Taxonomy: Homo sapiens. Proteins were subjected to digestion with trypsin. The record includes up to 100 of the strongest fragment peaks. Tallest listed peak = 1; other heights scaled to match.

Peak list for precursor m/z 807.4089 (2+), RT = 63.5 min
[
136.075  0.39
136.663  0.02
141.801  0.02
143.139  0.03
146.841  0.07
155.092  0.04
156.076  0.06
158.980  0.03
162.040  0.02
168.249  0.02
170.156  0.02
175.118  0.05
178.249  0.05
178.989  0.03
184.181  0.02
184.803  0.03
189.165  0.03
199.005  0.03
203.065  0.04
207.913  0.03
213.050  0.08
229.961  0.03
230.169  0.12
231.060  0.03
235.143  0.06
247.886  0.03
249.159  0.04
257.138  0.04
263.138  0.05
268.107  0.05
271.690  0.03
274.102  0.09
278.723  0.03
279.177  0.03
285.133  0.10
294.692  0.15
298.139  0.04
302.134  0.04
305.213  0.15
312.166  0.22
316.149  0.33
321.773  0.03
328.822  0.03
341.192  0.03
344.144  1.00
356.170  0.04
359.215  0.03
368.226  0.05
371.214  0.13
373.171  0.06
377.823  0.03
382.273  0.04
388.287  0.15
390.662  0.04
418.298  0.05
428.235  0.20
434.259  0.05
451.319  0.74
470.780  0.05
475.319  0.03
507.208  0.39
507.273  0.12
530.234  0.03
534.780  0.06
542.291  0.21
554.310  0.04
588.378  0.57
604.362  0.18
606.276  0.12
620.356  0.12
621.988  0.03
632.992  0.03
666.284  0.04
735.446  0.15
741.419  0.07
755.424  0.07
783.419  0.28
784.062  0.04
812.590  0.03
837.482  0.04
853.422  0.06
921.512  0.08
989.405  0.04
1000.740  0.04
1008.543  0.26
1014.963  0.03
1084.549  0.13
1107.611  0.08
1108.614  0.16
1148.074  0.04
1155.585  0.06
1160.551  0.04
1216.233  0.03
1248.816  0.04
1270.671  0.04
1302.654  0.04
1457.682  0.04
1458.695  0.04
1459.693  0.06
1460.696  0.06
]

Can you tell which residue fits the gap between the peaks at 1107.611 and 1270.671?
gap=163.060; residue=tyrosine (Y); residue mass=163.063

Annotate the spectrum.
{"136.08": "imm Y", "203.07": "a_2", "213.05": "b_2-H2O", "231.06": "b_2", "235.14": "int(YV-CO)", "257.14": "int(FH-CO)", "263.14": "int(YV)", "274.10": "int(SDA)", "285.13": "int(FH)", "302.13": "int(VSD)", "305.21": "cleaved tag", "316.15": "a_3", "344.14": "b_3", "356.17": "int(AFH)", "373.17": "int(VSDA)", "451.32": "y_1", "507.21": "b_4", "554.31": "y_7 2+", "588.38": "y_2", "606.28": "b_5", "735.45": "y_3", "921.51": "y_5", "1008.54": "y_6", "1107.61": "y_7", "1270.67": "y_8"}

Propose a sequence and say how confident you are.
DDLYVSDAFHK[TMTpro], 0.99

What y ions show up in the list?
y1, y2, y3, y5, y6, y7 and y8.

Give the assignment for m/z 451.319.
m/z 451.319 is assigned as y_1, that is, the last residue (K), charge 1+.